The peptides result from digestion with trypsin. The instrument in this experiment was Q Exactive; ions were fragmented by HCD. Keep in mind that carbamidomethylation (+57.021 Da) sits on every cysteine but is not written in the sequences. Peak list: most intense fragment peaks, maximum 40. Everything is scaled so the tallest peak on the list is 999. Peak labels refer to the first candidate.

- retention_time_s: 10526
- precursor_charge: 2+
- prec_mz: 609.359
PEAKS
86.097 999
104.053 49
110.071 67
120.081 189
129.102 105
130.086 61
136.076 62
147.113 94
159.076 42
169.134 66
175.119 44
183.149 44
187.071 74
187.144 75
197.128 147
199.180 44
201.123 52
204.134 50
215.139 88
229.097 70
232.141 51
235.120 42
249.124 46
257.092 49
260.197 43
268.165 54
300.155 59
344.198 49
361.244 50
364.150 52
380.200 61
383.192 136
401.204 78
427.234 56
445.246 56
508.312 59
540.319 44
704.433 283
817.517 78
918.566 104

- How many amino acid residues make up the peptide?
  11 residues.

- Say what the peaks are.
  [(147.11, "y1"), (260.20, "y2"), (361.24, "y3"), (508.31, "y4"), (704.43, "y6"), (817.52, "y7"), (918.57, "y8"), (187.07, "b2"), (300.16, "b3"), (401.20, "b4"), (129.10, "y1-H2O"), (130.09, "y1-NH3"), (383.19, "b4-H2O"), (159.08, "a2"), (169.13, "PV-CO internal"), (187.14, "IT-CO internal"), (197.13, "PV internal"), (215.14, "IT internal"), (249.12, "FT internal"), (344.20, "PVF internal"), (445.25, "PVFT internal"), (86.10, "immonium L/I"), (120.08, "immonium F")]

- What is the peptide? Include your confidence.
  ADITLPVFTLK - 99%